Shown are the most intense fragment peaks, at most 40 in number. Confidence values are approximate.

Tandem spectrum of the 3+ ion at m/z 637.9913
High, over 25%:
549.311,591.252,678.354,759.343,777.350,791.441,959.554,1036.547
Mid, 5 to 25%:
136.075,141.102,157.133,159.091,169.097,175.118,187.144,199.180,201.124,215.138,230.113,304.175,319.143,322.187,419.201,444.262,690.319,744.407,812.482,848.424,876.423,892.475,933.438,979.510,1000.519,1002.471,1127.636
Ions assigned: y1 175.118, int. TL-CO 187.144, int. TL 215.138, b2 304.175, y2 322.187, b3 419.201, y4 549.311, b5 591.252, y5 678.354, b6 690.319, b7-H2O 759.343, b7 777.350, y6 791.441, a8 848.424, b8 876.423, y7 892.475, b9 933.438, y8 979.510, b10-H2O 1002.471, y9 1036.547
Best candidate: FRN[Deamidated]GDVSVGSTLENIFR, probability 0.98
Modifications: deamidation on N3
Molecular formula: C83H130N24O28
Calculated mass: 1910.9486 Da
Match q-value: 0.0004
Organism: Saccharomyces cerevisiae
Observed mass: 1910.952 Da
Order taken from the database: F1-R2, G4-D5, N14-I15

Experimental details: The biological material was derived from Saccharomyces cerevisiae. The digestion used trypsin. Instrument of acquisition: Q Exactive.